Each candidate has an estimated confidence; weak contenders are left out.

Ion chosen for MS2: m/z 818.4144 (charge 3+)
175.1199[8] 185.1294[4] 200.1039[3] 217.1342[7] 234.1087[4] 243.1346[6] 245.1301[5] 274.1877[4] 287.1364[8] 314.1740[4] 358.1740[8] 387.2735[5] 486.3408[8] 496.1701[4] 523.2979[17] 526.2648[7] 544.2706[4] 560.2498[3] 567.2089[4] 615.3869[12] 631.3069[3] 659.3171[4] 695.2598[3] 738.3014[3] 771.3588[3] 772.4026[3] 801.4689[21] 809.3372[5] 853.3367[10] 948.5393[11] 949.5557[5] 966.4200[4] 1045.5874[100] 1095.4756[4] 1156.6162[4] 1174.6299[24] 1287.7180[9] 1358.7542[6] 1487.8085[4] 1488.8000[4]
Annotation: 175.1199 y(1), 185.1294 int AL, 200.1039 int AQ, 217.1342 int PF-CO, 243.1346 int LE, 245.1301 int PF, 274.1877 y(2), 287.1364 b(3), 314.1740 int ALE, 358.1740 b(4), 387.2735 y(3), 486.3408 y(4), 523.2979 y(8)^2, 526.2648 b(6)-H2O, 544.2706 b(6), 560.2498 int EPFW, 615.3869 y(5), 631.3069 b(7), 772.4026 int PFWEVL, 801.4689 y(6), 853.3367 b(9), 948.5393 y(7), 966.4200 b(10), 1045.5874 y(8), 1095.4756 b(11), 1156.6162 y(9)-H2O, 1174.6299 y(9), 1287.7180 y(10), 1358.7542 y(11), 1487.8085 y(12), 1488.8000 y(12) M+1
Assignment: SAQASVSC[+47.9847]ALEALEPFWEVLVR
Est. probability: 90%
Molecular formula: C108H169N27O36S
Calculated monoisotopic mass: 2452.1944 Da
Bonds covered: 17 of 21
Protein match: Protein deacetylase HDAC6 (HDAC6, Q9UBN7)
Protein's organism: Homo sapiens
Residues the ladder does not order: S1-Q3, S5-V6, C8-A9

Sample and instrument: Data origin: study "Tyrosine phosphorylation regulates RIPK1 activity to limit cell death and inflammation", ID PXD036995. Sample from Homo sapiens. Sample details: strain: HEK293T; material: cells; genotype: overexpression of Flag-tagged human RIPK1; treatment: anti-Flag pull-down of Flag-RIPK1; extract: anti-Flag immunoprecipitate, in-gel tryptic digest. Protease: trypsin. The peptide ions were fragmented by HCD; the mass spectrometer was Orbitrap Fusion.